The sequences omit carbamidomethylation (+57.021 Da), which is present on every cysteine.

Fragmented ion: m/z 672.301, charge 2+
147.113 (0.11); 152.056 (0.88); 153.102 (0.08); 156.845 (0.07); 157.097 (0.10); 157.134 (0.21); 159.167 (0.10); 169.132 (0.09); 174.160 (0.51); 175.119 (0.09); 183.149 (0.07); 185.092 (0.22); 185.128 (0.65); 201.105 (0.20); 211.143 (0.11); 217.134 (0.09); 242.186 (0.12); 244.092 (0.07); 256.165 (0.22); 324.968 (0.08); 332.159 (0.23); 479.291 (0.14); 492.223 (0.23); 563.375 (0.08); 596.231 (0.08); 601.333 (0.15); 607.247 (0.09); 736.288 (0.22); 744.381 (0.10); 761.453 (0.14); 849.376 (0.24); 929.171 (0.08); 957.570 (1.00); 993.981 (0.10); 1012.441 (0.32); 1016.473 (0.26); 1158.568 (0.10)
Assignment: SPFYIEN(+0.98)GEMR
Confidence in the match: 0.99
Alternative assignments: none found
Mods: deamidation on N7; Formula: C59H86N14O20S; Monoisotopic mass: 1342.5864 Da; Share of listed intensity explained: 23%; Bond coverage: 7 of 10; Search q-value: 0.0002; Source protein: Chromatin-remodeling complex ATPase chain isw-1 (isw-1, P41877); Protein positions: 123-133; Residues the ladder does not order: S1-P2, G8-M10
Peak labels: 1012.441 = y8; 849.376 = y7; 332.159 = b3; 492.223 = y4; 736.288 = y6; 185.092 = b2; 157.097 = a2; 175.119 = y1; 607.247 = y5

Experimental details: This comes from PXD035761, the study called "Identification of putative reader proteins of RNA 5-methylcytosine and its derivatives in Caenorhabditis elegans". Organism(s): Caenorhabditis elegans. The protease used was trypsin. Which instrument? Q Exactive. The peak lists were processed by MaxQuant, which moves fragments of known charge to their 1+ m/z.